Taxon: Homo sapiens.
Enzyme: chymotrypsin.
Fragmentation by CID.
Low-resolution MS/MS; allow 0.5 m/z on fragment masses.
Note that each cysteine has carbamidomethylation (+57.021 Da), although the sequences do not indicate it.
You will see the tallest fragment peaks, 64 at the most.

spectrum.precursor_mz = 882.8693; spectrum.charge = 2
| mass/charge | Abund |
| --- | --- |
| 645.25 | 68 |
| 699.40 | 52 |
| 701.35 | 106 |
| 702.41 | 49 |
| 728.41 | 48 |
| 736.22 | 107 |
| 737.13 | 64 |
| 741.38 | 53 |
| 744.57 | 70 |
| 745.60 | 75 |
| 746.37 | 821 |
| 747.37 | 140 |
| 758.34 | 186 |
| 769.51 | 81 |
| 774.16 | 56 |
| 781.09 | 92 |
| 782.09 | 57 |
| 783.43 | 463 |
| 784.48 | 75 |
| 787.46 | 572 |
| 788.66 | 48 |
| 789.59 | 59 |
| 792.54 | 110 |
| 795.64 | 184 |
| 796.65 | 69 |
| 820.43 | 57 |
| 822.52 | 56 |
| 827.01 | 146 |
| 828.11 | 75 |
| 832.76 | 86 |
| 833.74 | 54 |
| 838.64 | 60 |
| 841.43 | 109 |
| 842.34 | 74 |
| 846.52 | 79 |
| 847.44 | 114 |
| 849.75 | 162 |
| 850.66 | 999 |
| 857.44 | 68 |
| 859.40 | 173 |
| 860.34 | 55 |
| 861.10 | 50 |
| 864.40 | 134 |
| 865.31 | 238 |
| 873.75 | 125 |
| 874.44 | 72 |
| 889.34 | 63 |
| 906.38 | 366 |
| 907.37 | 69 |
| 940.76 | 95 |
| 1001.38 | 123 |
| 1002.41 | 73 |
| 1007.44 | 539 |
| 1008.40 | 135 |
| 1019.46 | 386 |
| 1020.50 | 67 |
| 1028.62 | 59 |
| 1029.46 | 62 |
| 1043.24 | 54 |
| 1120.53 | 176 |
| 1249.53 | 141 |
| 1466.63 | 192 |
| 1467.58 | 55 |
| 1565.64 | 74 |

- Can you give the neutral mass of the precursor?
  Evaluating 2 × (m/z − 1.00728) gives 1763.724 Da.

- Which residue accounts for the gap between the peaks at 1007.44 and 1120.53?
  Observed difference: 113.09. Matching residue: leucine or isoleucine (L/I). Residue mass: 113.08.

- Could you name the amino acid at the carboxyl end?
  Tyrosine, i.e. Y.

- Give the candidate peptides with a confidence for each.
  AQVGCEITCPENSHY [almost certain, 99%]

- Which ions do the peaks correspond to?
  b6+ 645.25
y6-H2O+ 728.41
b7-NH3+ 741.38
y6+ 746.37
y6+ isotope 747.37
b7+ 758.34
y13++ 783.43
b14++ 792.54
b8-H2O+ 841.43
y14++ 847.44
b8+ 859.40
b8+ isotope 860.34
precursor-H2O++ 873.75
y7-NH3+ 889.34
y7+ 906.38
y7+ isotope 907.37
b9-H2O+ 1001.38
y8+ 1007.44
y8+ isotope 1008.40
b9+ 1019.46
b9+ isotope 1020.50
y9+ 1120.53
y10+ 1249.53
y12+ 1466.63
y12+ isotope 1467.58

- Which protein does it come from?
  IgGFc-binding protein (FCGBP, Q9Y6R7), residues 1942 to 1956.

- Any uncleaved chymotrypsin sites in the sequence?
  None were missed.